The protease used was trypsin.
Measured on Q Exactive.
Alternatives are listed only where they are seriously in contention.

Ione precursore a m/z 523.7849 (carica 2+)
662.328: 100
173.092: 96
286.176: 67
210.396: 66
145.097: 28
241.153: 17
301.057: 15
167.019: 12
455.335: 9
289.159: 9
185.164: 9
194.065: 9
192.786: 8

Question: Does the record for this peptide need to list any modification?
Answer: The answer is no.

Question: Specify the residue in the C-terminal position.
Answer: The residue is arginine (R).

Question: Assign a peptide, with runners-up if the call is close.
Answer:
* TALVPFENR - very strong, 99%

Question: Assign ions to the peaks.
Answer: y2 at 289.159; y5 at 662.328; b2 at 173.092; b3 at 286.176; a2 at 145.097